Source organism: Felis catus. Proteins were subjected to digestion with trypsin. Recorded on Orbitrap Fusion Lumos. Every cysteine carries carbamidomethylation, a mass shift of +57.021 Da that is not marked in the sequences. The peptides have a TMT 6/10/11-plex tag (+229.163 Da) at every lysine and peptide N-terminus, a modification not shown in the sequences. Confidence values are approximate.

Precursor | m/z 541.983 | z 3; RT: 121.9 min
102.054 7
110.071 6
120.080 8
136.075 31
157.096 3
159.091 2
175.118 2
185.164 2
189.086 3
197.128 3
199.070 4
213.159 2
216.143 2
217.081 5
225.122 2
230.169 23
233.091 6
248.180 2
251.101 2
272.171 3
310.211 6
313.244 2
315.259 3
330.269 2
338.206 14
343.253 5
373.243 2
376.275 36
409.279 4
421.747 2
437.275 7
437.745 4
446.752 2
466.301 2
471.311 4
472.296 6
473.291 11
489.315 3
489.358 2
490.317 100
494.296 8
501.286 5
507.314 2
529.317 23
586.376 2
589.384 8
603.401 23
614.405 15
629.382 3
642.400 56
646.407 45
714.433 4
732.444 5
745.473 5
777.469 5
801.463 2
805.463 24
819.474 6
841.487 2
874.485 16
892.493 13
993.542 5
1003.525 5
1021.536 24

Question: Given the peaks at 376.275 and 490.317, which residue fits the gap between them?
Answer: The residue matching the gap of 114.042 is asparagine (N), residue mass 114.043.

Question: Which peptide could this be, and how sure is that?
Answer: {"IEGLYSELNK": 0.99}

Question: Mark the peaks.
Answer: 490.317 [y2] | 642.400 [b4] | 376.275 [y1] | 136.075 [Y immonium] | 805.463 [b5] | 1021.536 [b7] | 529.317 [b3] | 603.401 [y3] | 230.169 [intact tag] | 874.485 [b6-H2O] | 614.405 [a4] | 892.493 [b6] | 473.291 [y2-NH3] | 102.054 [E immonium] | 819.474 [y5] | 472.296 [b2] | 233.091 [internal-YS-H2O] | 343.253 [b1] | 217.081 [internal-SE] | 1003.525 [b7-H2O] | 993.542 [a7] | 777.469 [a5] | 732.444 [y4] | 199.070 [internal-SE-H2O] | 714.433 [y4-H2O] | 315.259 [a1] | 189.086 [internal-SE-CO] | 586.376 [y3-NH3] | 801.463 [y5-H2O] | 251.101 [internal-YS]

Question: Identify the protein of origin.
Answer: Cytochrome P450 family 24 subfamily A member 1 (CYP24A1, A0ABI7WHY5), residues 200 to 209.

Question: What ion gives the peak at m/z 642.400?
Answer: The peak at m/z 642.400 belongs to b4, i.e. the first 4 residues (IEGL), charge 1+.